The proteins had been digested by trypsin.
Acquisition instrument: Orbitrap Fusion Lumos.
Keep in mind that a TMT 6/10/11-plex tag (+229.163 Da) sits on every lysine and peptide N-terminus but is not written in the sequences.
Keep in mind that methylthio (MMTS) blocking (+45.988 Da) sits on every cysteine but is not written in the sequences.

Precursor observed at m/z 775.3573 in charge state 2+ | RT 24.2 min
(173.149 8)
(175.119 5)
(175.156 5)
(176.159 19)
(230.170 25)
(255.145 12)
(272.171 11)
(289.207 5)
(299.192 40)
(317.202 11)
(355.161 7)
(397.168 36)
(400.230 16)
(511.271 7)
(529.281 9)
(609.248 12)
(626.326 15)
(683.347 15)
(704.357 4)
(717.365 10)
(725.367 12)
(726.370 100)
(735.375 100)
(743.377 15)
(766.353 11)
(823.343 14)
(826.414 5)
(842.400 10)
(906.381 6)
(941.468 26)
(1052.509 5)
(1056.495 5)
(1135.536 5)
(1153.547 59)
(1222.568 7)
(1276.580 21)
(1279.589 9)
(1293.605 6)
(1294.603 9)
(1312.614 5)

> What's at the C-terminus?
Arginine, i.e. R.

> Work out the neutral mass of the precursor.
With 1.00728 as the proton mass, (m/z − 1.00728) × 2 = 1548.700 Da.

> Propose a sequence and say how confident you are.
S[Phospho]PDVDTPEQPR, secure, 99%

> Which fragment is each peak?
175.119 [y1], 230.170 [tag ion], 255.145 [y2-NH3], 272.171 [y2], 355.161 [int. PEQ], 397.168 [b1], 400.230 [y3], 511.271 [b3-H3PO4], 609.248 [b3], 626.326 [y5], 725.367 [b5-H3PO4], 726.370 [parent-H3PO4 2+], 766.353 [parent-H2O 2+], 823.343 [b5], 826.414 [b6-H3PO4], 842.400 [y7], 906.381 [b6-H2O], 941.468 [y8], 1052.509 [b8-H3PO4], 1056.495 [y9], 1135.536 [y10-H2O], 1153.547 [y10]

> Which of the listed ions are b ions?
b1, b3 and b5.

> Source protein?
Proline rich basic protein 1 (Prob1, A0A087WR45), residues 576 to 586.

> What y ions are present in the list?
y1, y2, y3, y5, y7, y8, y9 and y10.

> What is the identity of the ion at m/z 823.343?
Peak m/z 823.343 -> b5: the first 5 residues (SPDVD), charge 1+.